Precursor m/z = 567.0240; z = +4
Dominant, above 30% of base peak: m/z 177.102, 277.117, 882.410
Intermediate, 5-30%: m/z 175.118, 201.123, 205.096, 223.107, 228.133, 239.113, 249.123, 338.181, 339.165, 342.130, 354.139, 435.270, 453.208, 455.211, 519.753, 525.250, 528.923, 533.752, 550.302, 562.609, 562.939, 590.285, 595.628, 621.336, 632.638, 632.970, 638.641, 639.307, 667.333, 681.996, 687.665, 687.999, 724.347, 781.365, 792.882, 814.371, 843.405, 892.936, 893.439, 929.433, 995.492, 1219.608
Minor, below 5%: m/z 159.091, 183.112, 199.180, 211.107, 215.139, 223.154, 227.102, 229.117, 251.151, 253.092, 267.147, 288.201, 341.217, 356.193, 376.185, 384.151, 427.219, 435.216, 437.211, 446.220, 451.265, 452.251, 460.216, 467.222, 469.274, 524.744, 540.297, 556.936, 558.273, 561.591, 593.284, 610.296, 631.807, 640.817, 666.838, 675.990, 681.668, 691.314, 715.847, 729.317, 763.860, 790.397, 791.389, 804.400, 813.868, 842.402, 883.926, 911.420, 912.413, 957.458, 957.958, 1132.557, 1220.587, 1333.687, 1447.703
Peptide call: GFFEVTHDISHLTC[+57.0215]ADFLR
Confidence in the match: confident
Other contenders: nothing close
Calculated mass: 2264.0684 Da
Precursor error: -0.7 ppm
Share of listed intensity explained: 72%
Cleavages seen: 17 of 18
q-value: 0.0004
Identified fragments: 175.118 y1, 177.102 a2, 183.112 int(VT-H2O), 201.123 int(VT), 205.096 b2, 211.107 int(EV-H2O), 215.139 int(LT), 223.154 int(HL-CO), 229.117 int(EV), 239.113 int(TH), 249.123 int(FE-CO), 251.151 int(HL), 253.092 int(HD), 277.117 int(FE), 288.201 y2, 338.181 int(VTH), 354.139 int(THD), 376.185 int(FEV), 435.270 y3, 451.265 int(ISHL), 453.208 int(VTHD), 467.222 int(EVTH), 528.923 y13^3, 550.302 y4, 558.273 y9-NH3^2, 562.609 y14^3, 562.939 y14^3 M+1, 595.628 y15^3, 610.296 y10^2, 621.336 y5, 638.641 y16^3, 666.838 y11^2, 687.665 y17^3, 687.999 y17^3 M+1, 715.847 y12-NH3^2, 724.347 y12^2, 781.365 y6, 792.882 y13^2, 813.868 b14-H2O^2, 814.371 b14-H2O^2 M+1, 843.405 y14^2, 882.410 y7, 883.926 y15-H2O^2, 892.936 y15^2, 893.439 y15^2 M+1, 957.458 y16^2, 957.958 y16^2 M+1, 995.492 y8, 1132.557 y9, 1447.703 y12

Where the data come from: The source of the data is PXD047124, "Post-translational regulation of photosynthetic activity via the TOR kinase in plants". The material is from Nicotiana benthamiana. Proteins were proteolysed with trypsin. Mass spectrometer: Q Exactive. Fragmentation method: HCD.